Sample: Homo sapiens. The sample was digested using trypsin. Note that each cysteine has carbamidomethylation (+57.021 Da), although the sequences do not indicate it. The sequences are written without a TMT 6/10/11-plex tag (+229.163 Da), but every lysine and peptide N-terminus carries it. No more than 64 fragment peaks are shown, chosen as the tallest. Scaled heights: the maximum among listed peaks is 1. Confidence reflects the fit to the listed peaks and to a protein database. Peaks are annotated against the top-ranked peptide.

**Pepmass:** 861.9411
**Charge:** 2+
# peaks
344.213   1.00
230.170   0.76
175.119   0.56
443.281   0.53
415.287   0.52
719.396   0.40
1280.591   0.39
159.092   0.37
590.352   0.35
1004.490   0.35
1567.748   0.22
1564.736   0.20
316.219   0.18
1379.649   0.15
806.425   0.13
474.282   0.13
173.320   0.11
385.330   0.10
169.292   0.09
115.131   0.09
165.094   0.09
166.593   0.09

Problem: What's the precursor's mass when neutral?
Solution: The neutral mass is 1721.868 Da, from (m/z − 1.00728) × 2.

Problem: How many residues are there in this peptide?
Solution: 12 amino acid residues.

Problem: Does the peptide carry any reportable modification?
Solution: None.

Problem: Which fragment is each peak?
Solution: {"175.119": "y1+", "474.282": "y3+", "1004.490": "y8+", "1280.591": "y10+", "344.213": "b1+", "443.281": "b2+", "590.352": "b3+", "719.396": "b4+", "806.425": "b5+", "316.219": "a1+", "415.287": "a2+", "159.092": "imm W", "230.170": "cleaved tag"}

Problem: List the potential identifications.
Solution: NVFESSQNNWLR
Confidence in the match: 99%

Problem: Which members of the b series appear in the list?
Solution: b1, b2, b3, b4 and b5.